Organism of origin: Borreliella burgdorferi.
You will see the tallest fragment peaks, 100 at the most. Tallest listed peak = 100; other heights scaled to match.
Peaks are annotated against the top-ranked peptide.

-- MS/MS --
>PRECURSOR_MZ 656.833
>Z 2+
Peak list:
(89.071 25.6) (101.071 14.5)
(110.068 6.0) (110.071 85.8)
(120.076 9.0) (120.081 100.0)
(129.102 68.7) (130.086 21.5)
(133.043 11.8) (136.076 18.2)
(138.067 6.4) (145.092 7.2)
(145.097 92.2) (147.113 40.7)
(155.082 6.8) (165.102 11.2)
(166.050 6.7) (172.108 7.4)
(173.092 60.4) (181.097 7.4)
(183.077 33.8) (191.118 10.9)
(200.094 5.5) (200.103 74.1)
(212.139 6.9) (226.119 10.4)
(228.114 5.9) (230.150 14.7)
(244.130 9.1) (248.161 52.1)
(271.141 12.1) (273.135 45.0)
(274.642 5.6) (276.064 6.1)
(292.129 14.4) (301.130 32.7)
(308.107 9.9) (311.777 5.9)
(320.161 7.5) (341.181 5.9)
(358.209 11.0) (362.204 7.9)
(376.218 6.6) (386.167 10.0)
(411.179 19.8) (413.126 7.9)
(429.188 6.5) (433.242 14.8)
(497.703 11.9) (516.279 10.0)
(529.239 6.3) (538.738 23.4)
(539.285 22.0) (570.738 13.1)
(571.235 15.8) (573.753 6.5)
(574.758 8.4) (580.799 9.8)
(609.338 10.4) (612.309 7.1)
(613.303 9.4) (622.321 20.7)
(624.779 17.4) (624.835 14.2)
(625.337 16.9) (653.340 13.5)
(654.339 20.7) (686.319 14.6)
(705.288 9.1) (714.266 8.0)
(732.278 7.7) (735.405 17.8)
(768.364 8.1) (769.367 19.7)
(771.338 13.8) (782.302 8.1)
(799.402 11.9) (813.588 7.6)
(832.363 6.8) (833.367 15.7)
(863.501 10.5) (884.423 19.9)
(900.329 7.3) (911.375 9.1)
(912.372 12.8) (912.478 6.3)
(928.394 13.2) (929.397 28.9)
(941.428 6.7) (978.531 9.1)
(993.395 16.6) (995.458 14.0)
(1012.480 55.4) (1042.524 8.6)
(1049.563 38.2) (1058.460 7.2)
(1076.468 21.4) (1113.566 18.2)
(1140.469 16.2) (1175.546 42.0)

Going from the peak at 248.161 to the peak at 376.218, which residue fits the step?
With a residue mass of 128.059, glutamine (Q) matches the gap of 128.057.

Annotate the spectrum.
101.07 is Q immonium, 129.10 is y1-18, 130.09 is y1-17, 136.08 is Y immonium, 147.11 is y1, 172.11 is a2, 183.08 is b2-17, 200.10 is b2, 230.15 is y2-18, 248.16 is y2, 271.14 is b3, 358.21 is y3-18, 376.22 is y3, 386.17 is b4, 539.29 is y4, 609.34 is b6-18, 612.31 is y10-18(2+), 622.32 is y5-64, 624.84 is prec-64(2+), 625.34 is prec-64(2+) M+1, 686.32 is y5, 735.41 is y6-64, 799.40 is y6, 863.50 is y7-64, 978.53 is y8-64, 1042.52 is y8, 1049.56 is y9-64, 1113.57 is y9

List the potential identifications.
- AQADKLM[+15.9949]YQTK (confidence 99%)